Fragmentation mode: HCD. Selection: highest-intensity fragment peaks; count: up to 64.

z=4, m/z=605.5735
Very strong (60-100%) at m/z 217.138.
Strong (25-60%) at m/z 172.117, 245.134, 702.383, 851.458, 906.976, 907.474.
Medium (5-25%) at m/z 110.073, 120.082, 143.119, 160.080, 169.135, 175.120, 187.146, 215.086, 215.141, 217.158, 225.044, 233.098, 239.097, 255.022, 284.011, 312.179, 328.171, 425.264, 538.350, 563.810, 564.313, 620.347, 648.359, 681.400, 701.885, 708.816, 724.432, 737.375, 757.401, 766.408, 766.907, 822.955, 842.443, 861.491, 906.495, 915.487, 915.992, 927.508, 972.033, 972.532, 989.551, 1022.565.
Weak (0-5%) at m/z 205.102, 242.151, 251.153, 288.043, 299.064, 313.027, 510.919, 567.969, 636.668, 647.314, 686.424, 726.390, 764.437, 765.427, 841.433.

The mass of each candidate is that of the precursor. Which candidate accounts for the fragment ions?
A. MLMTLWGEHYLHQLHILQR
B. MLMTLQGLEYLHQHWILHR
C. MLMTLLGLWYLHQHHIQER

Option: B; peptide: MLMTLQGLEYLHQHWILHR.

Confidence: 99%
Fragment assignments:
110.073,imm(H)
175.120,y1
187.146,int(TL-CO)
205.102,int(MT-CO)
215.086,int(MT-H2O)
215.141,int(TL)
217.138,a2
233.098,int(MT)
242.151,y5³⁺
245.134,b2
251.153,int(LH)
312.179,y2
425.264,y3
538.350,y4
563.810,y8²⁺
564.313,y8²⁺ M+1
567.969,y13³⁺
620.347,y9²⁺
648.359,y15³⁺
701.885,y10²⁺
702.383,y10²⁺ M+1
724.432,y5
757.401,y11-H2O²⁺
766.408,y11²⁺
766.907,y11²⁺ M+1
822.955,y12²⁺
842.443,y13-H2O²⁺
851.458,y13²⁺
861.491,y6
906.495,y14-H2O²⁺
906.976,y14-NH3²⁺
907.474,y14-NH3²⁺ M+1
915.487,y14²⁺
915.992,y14²⁺ M+1
972.033,y15²⁺
972.532,y7-NH3
989.551,y7
1022.565,y16²⁺